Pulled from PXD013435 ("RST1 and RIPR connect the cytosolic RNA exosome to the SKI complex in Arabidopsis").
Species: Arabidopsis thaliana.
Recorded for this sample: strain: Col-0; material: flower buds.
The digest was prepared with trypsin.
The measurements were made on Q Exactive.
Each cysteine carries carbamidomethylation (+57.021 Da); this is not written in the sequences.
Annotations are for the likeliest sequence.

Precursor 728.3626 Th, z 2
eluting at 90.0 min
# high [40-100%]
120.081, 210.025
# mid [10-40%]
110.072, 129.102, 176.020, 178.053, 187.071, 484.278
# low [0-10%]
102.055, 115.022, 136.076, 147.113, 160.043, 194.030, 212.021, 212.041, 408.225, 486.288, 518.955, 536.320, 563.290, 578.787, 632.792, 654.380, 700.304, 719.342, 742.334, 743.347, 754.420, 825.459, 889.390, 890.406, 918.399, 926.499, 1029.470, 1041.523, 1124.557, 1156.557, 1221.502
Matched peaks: 102.055 = Imm-E, 120.081 = Imm-F, 129.102 = y1-18, 147.113 = y1, 187.071 = b2, 408.225 = y3, 536.320 = y4, 578.787 = y10^2+, 719.342 = prec-18^2+, 754.420 = y6, 825.459 = y7, 926.499 = y8, 1041.523 = y9, 1156.557 = y10
Shortlist:
#1 GELDDTAAFKNFK | very high, 99%
PTMs: none
Calculated mass: 1454.7042 Da
Explained intensity: 35%
Observed mass: 1454.711 Da
Stretches of unproven order: G1-E2, A8-F9, N11-F12